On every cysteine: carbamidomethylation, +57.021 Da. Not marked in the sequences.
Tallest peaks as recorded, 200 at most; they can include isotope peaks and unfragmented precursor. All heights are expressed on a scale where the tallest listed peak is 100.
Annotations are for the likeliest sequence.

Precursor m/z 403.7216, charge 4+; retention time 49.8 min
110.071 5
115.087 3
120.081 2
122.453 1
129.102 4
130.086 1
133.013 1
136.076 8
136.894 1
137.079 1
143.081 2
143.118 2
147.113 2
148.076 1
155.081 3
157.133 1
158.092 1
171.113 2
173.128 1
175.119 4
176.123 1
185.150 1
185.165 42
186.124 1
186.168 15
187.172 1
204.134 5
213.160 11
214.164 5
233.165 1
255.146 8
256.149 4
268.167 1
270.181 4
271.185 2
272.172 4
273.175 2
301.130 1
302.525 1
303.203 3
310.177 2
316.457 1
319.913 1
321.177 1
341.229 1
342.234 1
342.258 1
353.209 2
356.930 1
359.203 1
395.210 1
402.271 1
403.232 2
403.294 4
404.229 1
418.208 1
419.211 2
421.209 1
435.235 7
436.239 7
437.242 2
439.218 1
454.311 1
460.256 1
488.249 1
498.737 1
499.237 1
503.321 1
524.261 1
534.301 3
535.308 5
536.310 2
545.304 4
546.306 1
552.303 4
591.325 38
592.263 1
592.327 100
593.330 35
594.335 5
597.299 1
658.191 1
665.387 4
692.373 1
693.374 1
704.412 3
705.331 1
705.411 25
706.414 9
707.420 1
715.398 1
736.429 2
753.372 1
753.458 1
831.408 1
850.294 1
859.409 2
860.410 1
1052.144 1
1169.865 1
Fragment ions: y1 +K at 147.113, y2 +G at 204.134, y3 +V at 303.203, y5 +TV at 503.321, y7 +HI at 753.458, y11^2+ at 591.325, b2 +PG at 155.081, b3 +I at 268.167, b5 +YG at 488.249, b8 +AYH at 859.409, b9^2+ +H at 498.737, y1-H2O at 129.102, y1-NH3 at 130.086, y2-H2O at 186.124, y7-NH3 at 736.429, a5 at 460.256, immonium H at 110.071, immonium Y at 136.076, immonium Y iso1 at 137.079, b8 iso1 at 860.410
Proposed peptide: PGIYGAYHHITVVGK - near certain, 99%
Formula: C76H114N20O19; Mass error: +0.2 ppm; Bond coverage: 10 of 14; Organism: Dehalobacter restrictus

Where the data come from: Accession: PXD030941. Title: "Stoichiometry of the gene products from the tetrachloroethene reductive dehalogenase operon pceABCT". Sample origin: Dehalobacter restrictus. Digestion: trypsin. Fragmentation by HCD; spectra measured on Orbitrap Exploris 480.